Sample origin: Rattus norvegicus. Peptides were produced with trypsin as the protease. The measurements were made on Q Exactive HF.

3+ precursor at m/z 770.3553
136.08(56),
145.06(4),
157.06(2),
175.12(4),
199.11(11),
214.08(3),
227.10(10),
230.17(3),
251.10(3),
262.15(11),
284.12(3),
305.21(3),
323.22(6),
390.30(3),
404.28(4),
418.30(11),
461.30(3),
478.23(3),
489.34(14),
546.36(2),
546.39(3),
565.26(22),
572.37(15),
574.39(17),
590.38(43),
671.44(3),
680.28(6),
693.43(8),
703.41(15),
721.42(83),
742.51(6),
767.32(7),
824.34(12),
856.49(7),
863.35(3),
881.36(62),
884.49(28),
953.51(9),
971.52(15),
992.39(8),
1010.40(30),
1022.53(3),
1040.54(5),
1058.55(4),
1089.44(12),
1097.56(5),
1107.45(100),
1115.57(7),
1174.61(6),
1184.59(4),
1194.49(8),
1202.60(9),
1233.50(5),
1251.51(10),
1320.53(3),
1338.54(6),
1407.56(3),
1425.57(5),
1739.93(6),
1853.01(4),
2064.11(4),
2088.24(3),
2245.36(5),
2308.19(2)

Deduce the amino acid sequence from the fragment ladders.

Charge 3+ and m/z 770.3553 put the neutral mass of the precursor at 2308.044 Da.

y ladder (C-terminus first), start = water + proton (19.018):
y1 175.12: +156.10 = R
y2 262.15: +87.03 = S
y4 478.23: +216.08 = a gap, perhaps D + T, or E + S
y5 565.26: +87.03 = S
y6 680.28: +115.02 = D
y7 767.32: +87.04 = S
y8 824.34: +57.02 = G
y9 881.36: +57.02 = G
y10 1010.40: +129.04 = E
y11 1107.45: +97.05 = P
y12 1194.49: +87.04 = S
y13 1251.51: +57.02 = G
y14 1338.54: +87.03 = S
y15 1425.57: +87.03 = S
MH+ - last y ion: 883.48 = a gap, left open

The b ions, taken from the N-terminus, build up from a proton (1.007):
b1 418.30: +417.29 = L/I with the terminal +304.21
b2 489.34: +71.04 = A
b3 590.38: +101.04 = T
b4 721.42: +131.04 = M
b5 884.49: +163.07 = Y
b6 971.52: +87.03 = S
b7 1058.55: +87.03 = S
b8 1115.57: +57.02 = G
b9 1202.60: +87.03 = S

That gives [+304.2071]-LATMYSSGSPEGGSDS[216.08 Da]SR; these steps do not settle the rest. I and L are not distinguished.

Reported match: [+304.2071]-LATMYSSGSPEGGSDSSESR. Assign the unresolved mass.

- SE: calculated 216.075, observed 216.08
The peptide's calculated mass is 2308.045 Da.

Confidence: 99%
Ions assigned:
ion	m/z
y11	1107.45
b4	721.42
y9	881.36
immonium Y	136.08
b3	590.38
y10	1010.40
b5	884.49
y5	565.26
b4-H2O	703.41
b3-H2O	572.37
b6	971.52
b2	489.34
y8	824.34
y11-H2O	1089.44
y2	262.15
b1	418.30
int. PE-CO	199.11
y13	1251.51
int. PE	227.10
b9	1202.60
b6-H2O	953.51
y12	1194.49
a4	693.43
y10-H2O	992.39
y7	767.32
a5	856.49
b8	1115.57
y14	1338.54
a9	1174.61
y6	680.28
b8-H2O	1097.56
y15	1425.57
b7-H2O	1040.54
y13-H2O	1233.50
y1	175.12
b9-H2O	1184.59
b7	1058.55
int. SG	145.06
intact tag	305.21
y4	478.23
int. PEG	284.12
int. YS	251.10
a1	390.30
y15-H2O	1407.56
y9-H2O	863.35
y14-H2O	1320.53